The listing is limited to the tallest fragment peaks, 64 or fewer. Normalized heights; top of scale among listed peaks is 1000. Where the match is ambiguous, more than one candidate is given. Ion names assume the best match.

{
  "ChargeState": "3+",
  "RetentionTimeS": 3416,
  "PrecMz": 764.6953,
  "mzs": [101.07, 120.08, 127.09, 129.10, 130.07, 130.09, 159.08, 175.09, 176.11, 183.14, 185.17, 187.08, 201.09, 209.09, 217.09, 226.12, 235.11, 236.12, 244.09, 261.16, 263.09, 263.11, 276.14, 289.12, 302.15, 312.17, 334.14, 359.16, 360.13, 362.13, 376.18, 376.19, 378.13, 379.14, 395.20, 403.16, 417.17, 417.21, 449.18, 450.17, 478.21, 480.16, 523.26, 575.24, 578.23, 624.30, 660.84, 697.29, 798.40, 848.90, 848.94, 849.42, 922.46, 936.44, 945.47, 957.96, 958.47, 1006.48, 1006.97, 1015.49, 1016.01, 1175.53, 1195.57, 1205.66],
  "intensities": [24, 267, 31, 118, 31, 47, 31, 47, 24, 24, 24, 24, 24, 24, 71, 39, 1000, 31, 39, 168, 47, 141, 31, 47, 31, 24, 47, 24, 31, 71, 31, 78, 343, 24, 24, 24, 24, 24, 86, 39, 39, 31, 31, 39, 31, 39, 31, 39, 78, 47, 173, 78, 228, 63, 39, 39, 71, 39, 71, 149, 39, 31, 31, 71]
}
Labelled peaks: 101.07: imm Q, 120.08: imm F, 129.10: y1-H2O, 130.09: y1-NH3, 235.11: a2, 244.09: internal QD, 261.16: y2, 359.16: y3-NH3, 376.18: y3, 378.13: b3, 523.26: y4, 575.24: internal PNTFD, 578.23: b5-H2O, 624.30: y5, 660.84: y11++, 697.29: b6, 798.40: y13++, 848.90: y14++, 922.46: y15++, 936.44: y8, 957.96: y16++, 1006.48: y17-H2O++, 1006.97: y17-NH3++, 1015.49: y17++
Shortlist:
  DFDAFTFQDLRTPNTFDNK (99%)
Modifications: none; Formula: C103H146N26O34; Explained intensity: 62%; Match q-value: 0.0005; Measured neutral mass: 2291.064 Da

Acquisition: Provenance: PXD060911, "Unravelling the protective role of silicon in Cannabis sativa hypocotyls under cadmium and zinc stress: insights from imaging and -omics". The sample material stems from Cannabis sativa. The study asks how cadmium and zinc stress affect bast fibre formation in young hemp hypocotyls, and whether silicon protects against them. Plants were grown as control, silicon alone, cadmium, cadmium plus silicon, zinc, and zinc plus silicon, with 4 biological replicates each. Hypocotyl cell wall proteins were extracted in fractions and analysed by proteomics alongside microscopy. The sample: material: hypocotyl; treatment: cadmium + silicon. Protease used: trypsin. Spectra from TripleTOF 6600, fragmentation method CID.